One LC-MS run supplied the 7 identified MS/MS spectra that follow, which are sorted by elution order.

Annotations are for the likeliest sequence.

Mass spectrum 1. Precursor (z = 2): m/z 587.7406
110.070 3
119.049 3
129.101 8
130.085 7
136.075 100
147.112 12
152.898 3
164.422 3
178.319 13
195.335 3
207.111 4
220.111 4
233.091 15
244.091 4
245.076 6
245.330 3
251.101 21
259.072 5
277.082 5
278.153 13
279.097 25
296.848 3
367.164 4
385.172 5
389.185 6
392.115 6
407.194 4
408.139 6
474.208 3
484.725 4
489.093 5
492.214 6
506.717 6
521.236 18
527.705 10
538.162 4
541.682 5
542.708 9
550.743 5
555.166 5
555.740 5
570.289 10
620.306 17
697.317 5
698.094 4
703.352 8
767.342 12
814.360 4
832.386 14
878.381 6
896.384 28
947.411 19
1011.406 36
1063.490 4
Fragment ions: Y immonium 136.075 | y8 1011.406 | y7 896.384 | b2 279.097 | a2 251.101 | y8-64 947.411 | y4 521.236 | y5 620.306 | y7-64 832.386 | y2 278.153 | y6 767.342 | y1 147.112 | y1-18 129.101 | y1-17 130.085 | int(DE) 245.076 | y7-18 878.381 | b3 408.139 | y3-18 389.185 | b4 555.166 | prec-64(2+) 555.740 | int(EM(+15.99)-18) 259.072 | int(EM(+15.99)) 277.082 | int(NE) 244.091 | y3 407.194
Shortlist:
* YDEM(+15.99)VNEMK (confidence 99%)
Molecular formula: C48H75N11O19S2 | Error: -1.3 ppm

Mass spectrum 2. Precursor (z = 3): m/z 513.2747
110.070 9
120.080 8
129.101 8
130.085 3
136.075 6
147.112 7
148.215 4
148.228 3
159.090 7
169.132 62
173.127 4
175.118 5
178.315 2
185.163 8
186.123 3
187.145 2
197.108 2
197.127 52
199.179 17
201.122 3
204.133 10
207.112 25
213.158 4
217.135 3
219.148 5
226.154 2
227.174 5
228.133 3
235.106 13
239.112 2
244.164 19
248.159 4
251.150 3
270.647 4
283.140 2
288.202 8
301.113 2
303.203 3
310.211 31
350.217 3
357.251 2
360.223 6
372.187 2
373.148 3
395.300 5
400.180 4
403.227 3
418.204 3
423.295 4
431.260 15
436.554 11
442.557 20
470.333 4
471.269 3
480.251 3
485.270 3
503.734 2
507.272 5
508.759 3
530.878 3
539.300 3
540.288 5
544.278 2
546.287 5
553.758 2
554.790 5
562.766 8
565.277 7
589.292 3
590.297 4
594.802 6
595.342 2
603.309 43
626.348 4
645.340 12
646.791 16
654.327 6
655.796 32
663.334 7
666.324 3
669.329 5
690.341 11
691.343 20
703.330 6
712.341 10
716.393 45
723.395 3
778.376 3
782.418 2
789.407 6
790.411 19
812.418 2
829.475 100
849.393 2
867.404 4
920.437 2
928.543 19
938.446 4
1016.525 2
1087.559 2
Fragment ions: y11(3+) 442.557 | H immonium 110.070 | a2 185.163 | F immonium 120.080 | y11(2+) 663.334 | y10(2+) 594.802 | y11-18(2+) 654.327 | y4 540.288 | y1 175.118 | y5 669.329 | prec-18(3+) 507.272 | y4(2+) 270.647 | b2 213.158 | y12(3+) 480.251 | b3 350.217 | y3 403.227 | b4-18(2+) 217.135 | y8(2+) 508.759 | y9 1087.559 | y8 1016.525 | y9(2+) 544.278 | y6 782.418
Shortlist:
* VLHTASFLEHIDR (confidence 90%)
Molecular formula: C69H108N20O20 | Error: -1.7 ppm

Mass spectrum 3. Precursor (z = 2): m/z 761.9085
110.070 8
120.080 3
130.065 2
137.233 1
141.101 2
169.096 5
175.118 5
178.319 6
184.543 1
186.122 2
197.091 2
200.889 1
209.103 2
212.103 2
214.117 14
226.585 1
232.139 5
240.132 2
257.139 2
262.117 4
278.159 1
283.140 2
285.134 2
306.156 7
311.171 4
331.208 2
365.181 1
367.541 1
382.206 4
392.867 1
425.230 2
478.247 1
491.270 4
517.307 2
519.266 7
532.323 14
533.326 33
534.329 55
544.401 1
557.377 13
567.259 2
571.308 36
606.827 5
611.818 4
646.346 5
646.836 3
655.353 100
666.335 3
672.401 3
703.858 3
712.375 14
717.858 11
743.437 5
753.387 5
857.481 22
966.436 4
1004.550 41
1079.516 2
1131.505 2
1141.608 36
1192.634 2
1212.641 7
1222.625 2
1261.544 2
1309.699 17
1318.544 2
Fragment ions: y12(2+) 655.353 | y9 1004.550 | y10 1141.608 | y10(2+) 571.308 | y8 857.481 | y12 1309.699 | b2 214.117 | y13(2+) 712.375 | y5 557.377 | H immonium 110.070 | b5 519.266 | y11 1212.641 | int(PAH) 306.156 | y7 743.437 | y2 232.139 | prec-17(2+) 753.387 | int(PA) 169.096 | y1 175.118 | y11(2+) 606.827 | b12(2+) 646.346 | int(FN) 262.117 | a5 491.270 | b4 382.206 | b3 311.171 | b9 966.436 | b6 666.335 | y6 672.401 | y13-17(2+) 703.858 | y12-17(2+) 646.836 | F immonium 120.080 | int(HF-28) 257.139 | a2 186.122 | b10 1079.516 | int(NPA) 283.140 | y3 331.208 | int(PA-28) 141.101 | int(HF) 285.134 | int(AH) 209.103 | int(NP) 212.103 | b2-17 197.091 | b4-17 365.181
Shortlist:
* VNPAHFNADLLVGR (confidence 99%)
Molecular formula: C68H107N21O19 | Error: -1.8 ppm

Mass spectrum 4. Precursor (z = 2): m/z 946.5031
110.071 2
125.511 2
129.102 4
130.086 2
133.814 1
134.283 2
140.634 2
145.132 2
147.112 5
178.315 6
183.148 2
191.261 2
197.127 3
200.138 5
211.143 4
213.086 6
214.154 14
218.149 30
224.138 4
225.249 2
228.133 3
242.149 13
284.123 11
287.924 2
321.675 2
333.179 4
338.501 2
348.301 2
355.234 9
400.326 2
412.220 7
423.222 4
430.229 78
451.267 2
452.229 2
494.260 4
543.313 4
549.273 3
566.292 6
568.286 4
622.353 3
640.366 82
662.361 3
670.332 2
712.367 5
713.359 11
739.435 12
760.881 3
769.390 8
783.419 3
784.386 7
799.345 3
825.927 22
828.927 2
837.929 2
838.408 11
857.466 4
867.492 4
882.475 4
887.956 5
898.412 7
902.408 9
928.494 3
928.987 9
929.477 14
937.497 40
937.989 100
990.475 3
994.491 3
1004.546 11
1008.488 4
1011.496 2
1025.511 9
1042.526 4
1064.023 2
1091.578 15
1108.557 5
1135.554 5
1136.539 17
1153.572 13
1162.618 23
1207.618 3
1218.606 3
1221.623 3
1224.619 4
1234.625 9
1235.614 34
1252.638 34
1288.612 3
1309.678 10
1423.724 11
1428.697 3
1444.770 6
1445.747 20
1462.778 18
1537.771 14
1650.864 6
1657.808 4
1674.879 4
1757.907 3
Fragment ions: prec-17(2+) 937.989 | y6 640.366 | y4 430.229 | prec-18(2+) 937.497 | b11 1252.638 | b11-17 1235.614 | y2 218.149 | y11 1162.618 | y15(2+) 825.927 | b13-17 1445.747 | b13 1462.778 | b10-17 1136.539 | y10 1091.578 | y14 1537.771 | a2 214.154 | b2 242.149 | b10 1153.572 | y7 739.435 | b6-17 713.359 | int(PDA) 284.123 | y13 1423.724 | y9 1004.546 | y12 1309.678 | b11-18 1234.625 | b3 355.234 | b9 1025.511 | y14(2+) 769.390 | y4-18 412.220 | b5-17 566.292 | b13-18 1444.770 | y15 1650.864 | int(PD) 213.086 | b10-18 1135.554 | y13(2+) 712.367 | y1 147.112 | y2-18 200.138 | b9-17 1008.488 | y1-18 129.102 | b10-18(2+) 568.286 | y5 543.313 | int(PLPD) 423.222 | y9-17(2+) 494.260 | y3 333.179 | b2-18 224.138 | int(PL) 211.143 | y16(2+) 882.475 | y8 867.492 | y6-18 622.353 | int(LN) 228.133 | int(VP) 197.127 | b7-18 783.419 | y14-17(2+) 760.881 | b15(2+) 837.929 | b4-18 451.267 | int(PL-28) 183.148 | b15-18(2+) 828.927 | H immonium 110.071 | y1-17 130.086
Shortlist:
* QLLNNFASHQVPLPDAK (confidence 99%)
Molecular formula: C85H134N24O25 | Error: -1.9 ppm

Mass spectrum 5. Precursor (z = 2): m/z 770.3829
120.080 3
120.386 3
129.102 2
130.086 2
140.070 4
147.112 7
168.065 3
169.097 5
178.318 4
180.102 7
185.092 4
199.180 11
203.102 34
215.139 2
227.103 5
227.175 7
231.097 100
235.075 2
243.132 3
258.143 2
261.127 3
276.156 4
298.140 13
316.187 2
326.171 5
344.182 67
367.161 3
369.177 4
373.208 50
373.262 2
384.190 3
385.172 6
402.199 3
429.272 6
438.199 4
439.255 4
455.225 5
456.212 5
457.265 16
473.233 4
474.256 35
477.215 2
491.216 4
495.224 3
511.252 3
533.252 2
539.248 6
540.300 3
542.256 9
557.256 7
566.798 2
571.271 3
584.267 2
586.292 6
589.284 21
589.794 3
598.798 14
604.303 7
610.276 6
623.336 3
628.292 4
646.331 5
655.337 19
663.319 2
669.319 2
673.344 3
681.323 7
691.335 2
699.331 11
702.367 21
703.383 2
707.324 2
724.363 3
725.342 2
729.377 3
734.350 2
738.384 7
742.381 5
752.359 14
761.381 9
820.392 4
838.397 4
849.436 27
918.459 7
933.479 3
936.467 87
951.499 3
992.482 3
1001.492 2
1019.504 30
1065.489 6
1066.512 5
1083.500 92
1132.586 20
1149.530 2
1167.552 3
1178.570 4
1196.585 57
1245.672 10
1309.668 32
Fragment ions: b2 231.097 | y9 1083.500 | y8 936.467 | b3 344.182 | y10 1196.585 | y3 373.208 | y4 474.256 | a2 203.102 | y11 1309.668 | y9-64 1019.504 | y7 849.436 | y6 702.367 | y5 589.284 | y10-64 1132.586 | y11(2+) 655.337 | b4 457.265 | y10(2+) 598.798 | int(LL-28) 199.180 | y11-64 1245.672 | y9(2+) 542.256 | prec-18(2+) 761.381 | y8-18 918.459 | y1 147.112 | prec-64(2+) 738.384 | b5 604.303 | int(LL) 227.175 | y9-18 1065.489 | b5-18 586.292 | a4 429.272 | b3-18 326.171 | y11-18(2+) 646.331 | b9 1066.512 | int(PE) 227.103 | b7 838.397 | b4-18 439.255 | b7-18 820.392 | y10-18 1178.570 | y2 276.156 | int(LM(+15.99)) 261.127 | y10-18(2+) 589.794 | b5-64 540.300 | int(LM(+15.99)SF) 495.224 | b10 1167.552 | y5-18 571.271 | F immonium 120.080 | b8-18 933.479 | int(EL) 243.132 | y11-64(2+) 623.336 | int(EL-28) 215.139 | b6 691.335 | y2-18 258.143 | int(M(+15.99)S) 235.075 | y1-17 130.086 | y1-18 129.102 | y9-18(2+) 533.252 | y10-64(2+) 566.798 | a3 316.187
Shortlist:
* TELLM(+15.99)SFLDTPEK (confidence 99%)
Molecular formula: C68H110N14O24S | Error: -1.7 ppm

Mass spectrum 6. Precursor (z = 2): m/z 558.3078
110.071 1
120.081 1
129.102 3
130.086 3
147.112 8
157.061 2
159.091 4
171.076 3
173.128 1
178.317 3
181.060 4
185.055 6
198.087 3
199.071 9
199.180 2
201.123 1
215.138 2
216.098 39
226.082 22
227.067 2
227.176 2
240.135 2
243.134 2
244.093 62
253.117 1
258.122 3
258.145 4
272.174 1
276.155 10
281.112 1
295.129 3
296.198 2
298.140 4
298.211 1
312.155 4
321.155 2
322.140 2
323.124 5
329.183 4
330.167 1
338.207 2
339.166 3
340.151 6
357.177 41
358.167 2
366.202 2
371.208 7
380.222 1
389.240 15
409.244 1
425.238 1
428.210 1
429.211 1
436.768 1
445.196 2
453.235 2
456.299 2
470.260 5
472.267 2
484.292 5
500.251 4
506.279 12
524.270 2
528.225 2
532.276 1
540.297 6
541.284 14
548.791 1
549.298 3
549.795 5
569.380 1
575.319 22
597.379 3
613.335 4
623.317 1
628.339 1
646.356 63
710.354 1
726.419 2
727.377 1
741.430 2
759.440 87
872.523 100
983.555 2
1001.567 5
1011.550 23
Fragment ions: y7 872.523 | y6 759.440 | y5 646.356 | b2 244.093 | b3 357.177 | a2 216.098 | b2-18 226.082 | y4 575.319 | y3 389.240 | y2 276.155 | y1 147.112 | int(LAW) 371.208 | b3-17 340.151 | y8 1001.567 | int(LLAW) 484.292 | prec-17(2+) 549.795 | b4 470.260 | W immonium 159.091 | a3 329.183 | y2-18 258.145 | int(AWLE) 500.251 | y1-18 129.102 | int(AW) 258.122 | y1-17 130.086 | b3-18 339.166 | prec-18(2+) 549.298 | int(EL) 243.134 | int(EL-28) 215.138 | b4-17 453.235 | y8-18 983.555 | int(LL-28) 199.180 | b2-17 227.067 | y6-18 741.430 | b5-17 524.270 | int(LL) 227.176 | int(WLE) 429.211 | y6(2+) 380.222 | b6 727.377 | int(LLA) 298.211 | y5-18 628.339 | b6-17 710.354 | y7(2+) 436.768
Shortlist:
* NELLAWLEK (confidence 99%)
Molecular formula: C52H82N12O15 | Error: -1.1 ppm

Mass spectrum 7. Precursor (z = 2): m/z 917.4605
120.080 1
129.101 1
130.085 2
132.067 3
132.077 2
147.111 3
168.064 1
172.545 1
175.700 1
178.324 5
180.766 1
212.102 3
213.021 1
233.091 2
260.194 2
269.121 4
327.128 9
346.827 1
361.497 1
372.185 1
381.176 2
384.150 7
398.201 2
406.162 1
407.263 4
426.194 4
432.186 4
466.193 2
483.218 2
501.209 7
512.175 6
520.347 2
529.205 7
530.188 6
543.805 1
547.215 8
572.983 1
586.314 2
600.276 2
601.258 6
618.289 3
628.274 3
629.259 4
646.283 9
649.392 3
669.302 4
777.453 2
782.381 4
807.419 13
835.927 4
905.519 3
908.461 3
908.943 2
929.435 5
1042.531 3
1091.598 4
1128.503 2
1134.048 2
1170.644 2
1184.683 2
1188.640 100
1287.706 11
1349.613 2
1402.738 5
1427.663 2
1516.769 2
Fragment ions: y9 1188.640 | y13(2+) 807.419 | y10 1287.706 | int(PND) 327.128 | b6 646.283 | b5 547.215 | b5-18 529.205 | int(GPND) 384.150 | b5-17 530.188 | y11 1402.738 | int(PWQQEL) 782.381 | b6-17 629.259 | int(PWQQE) 669.302 | y8 1091.598 | b4 432.186 | y3 407.263 | y14(2+) 835.927 | a6 618.289 | b6-18 628.274 | y1 147.111 | int(PN) 212.102 | y5 649.392 | y7 905.519 | prec-18(2+) 908.461 | y6 777.453 | b12 1427.663 | y9-18 1170.644 | y9-17(2+) 586.314 | prec-17(2+) 908.943 | y12 1516.769 | y1-17 130.085 | y4 520.347 | y2 260.194 | y1-18 129.101 | F immonium 120.080
Shortlist:
* YGPNDVPWQQELFLK (confidence 99%)
Molecular formula: C87H124N20O24 | Error: -1.8 ppm

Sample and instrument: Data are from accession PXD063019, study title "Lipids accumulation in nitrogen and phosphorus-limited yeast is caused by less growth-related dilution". Organisms in this study: Yarrowia lipolytica and Rhodotorula toruloides. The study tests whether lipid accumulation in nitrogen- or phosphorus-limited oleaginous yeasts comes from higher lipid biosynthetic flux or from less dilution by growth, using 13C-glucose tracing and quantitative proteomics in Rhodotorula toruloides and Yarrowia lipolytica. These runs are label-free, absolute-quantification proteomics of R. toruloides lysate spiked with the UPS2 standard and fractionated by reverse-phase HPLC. Sample details: strain: IFO0880; material: cells; method: label-free data-dependent acquisition, Orbitrap Fusion Lumos. Digestion: trypsin. Fragmentation mode: HCD.